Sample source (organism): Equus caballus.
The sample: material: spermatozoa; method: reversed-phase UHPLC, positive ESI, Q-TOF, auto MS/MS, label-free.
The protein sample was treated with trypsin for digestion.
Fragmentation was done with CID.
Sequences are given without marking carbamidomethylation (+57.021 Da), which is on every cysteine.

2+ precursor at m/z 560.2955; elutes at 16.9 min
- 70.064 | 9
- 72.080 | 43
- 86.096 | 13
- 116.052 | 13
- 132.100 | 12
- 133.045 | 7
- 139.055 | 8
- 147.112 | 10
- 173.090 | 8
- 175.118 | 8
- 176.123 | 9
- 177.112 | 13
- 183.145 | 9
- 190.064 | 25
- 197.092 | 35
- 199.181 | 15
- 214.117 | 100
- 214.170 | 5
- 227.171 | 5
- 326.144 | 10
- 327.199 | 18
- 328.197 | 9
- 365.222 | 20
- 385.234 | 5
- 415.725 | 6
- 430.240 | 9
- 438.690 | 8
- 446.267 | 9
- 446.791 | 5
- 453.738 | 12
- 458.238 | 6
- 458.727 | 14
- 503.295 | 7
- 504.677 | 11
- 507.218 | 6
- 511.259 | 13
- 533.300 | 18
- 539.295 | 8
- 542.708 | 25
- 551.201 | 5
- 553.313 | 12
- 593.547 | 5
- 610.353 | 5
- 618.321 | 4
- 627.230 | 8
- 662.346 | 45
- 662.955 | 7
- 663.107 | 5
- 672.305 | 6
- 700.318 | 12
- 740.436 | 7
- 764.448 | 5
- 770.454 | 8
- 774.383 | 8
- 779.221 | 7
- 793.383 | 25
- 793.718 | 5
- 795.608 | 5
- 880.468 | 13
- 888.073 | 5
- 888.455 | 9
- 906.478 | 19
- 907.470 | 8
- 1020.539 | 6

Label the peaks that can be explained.
175.12 y1; 446.27 y4; 533.30 y5; 662.35 y6; 793.38 y7; 906.48 y8; 453.74 y8++; 214.12 b2; 327.20 b3; 458.24 b4; 888.46 y8-H2O; 197.09 b2-NH3; 72.08 imm(V); 86.10 imm(L/I)

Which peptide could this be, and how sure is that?
VNIMESSAIR
Assignment confidence: 99%

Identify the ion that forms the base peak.
The peak at m/z 214.117 is the ion b2, which here means the first 2 residues (VN), charge 1+.

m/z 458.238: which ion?
m/z 458.238 = b4; the first 4 residues (VNIM), charge 1+.

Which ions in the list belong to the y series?
y1, y4, y5, y6, y7 and y8.

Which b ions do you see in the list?
b2, b3 and b4.